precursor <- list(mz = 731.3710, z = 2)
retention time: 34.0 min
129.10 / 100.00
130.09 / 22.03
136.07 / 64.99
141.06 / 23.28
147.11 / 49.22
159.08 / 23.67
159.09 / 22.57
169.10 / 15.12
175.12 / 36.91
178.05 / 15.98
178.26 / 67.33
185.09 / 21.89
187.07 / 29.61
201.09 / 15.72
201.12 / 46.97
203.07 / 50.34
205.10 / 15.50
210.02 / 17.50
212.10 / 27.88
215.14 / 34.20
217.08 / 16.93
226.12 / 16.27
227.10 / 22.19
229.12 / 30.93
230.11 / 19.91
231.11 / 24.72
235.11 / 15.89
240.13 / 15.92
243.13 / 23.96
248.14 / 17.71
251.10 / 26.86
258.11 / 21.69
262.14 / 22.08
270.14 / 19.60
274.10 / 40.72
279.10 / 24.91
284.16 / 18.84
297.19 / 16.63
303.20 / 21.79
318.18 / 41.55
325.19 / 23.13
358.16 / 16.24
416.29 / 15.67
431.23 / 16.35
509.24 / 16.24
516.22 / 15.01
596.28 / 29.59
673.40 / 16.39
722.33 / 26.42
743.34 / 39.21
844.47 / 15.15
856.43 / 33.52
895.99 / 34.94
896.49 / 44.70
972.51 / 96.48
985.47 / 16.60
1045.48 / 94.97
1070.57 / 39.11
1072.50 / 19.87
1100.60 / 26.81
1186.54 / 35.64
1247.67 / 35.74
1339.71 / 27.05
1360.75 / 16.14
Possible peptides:
1. FGLVPTEVNDNTR - very likely, 90%
Mods: none | Elemental formula: C63H100N18O22 | Monoisotopic mass: 1460.7260 Da | Error: +1.0 ppm | Matched intensity: 10% | Measured neutral mass: 1460.727 Da
Fragment ions: y1 (175.12), y9 (1045.48), b2 (205.10), b3 (318.18)

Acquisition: Proteins were proteolysed with trypsin. The mass spectrometer used was Orbitrap Fusion Lumos, with HCD as the fragmentation method.